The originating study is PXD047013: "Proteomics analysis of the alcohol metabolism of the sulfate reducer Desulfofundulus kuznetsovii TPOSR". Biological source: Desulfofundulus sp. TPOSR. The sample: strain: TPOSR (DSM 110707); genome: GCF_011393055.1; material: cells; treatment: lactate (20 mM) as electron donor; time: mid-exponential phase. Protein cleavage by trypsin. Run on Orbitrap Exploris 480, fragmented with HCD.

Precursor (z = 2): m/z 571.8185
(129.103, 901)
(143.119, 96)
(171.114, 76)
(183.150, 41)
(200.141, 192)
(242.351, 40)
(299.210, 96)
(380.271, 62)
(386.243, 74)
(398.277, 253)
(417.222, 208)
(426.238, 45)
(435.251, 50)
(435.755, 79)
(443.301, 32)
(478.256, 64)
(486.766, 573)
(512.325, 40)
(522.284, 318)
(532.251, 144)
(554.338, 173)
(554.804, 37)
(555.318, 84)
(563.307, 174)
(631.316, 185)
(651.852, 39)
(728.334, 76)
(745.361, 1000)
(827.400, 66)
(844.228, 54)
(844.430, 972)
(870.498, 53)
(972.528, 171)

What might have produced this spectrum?
VAKVNVDQNR
Estimated confidence: confident
Close rivals: none

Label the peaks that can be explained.
143.119 -> a_2 | 171.114 -> b_2 | 200.141 -> int AK | 299.210 -> b_3 | 380.271 -> b_4-H2O | 398.277 -> b_4 | 417.222 -> y_3 | 478.256 -> y_8-NH3^2 | 486.766 -> y_8^2 | 512.325 -> b_5 | 522.284 -> y_9^2 | 532.251 -> y_4 | 563.307 -> prec-NH3^2 | 631.316 -> y_5 | 728.334 -> y_6-NH3 | 745.361 -> y_6 | 827.400 -> y_7-NH3 | 844.430 -> y_7 | 972.528 -> y_8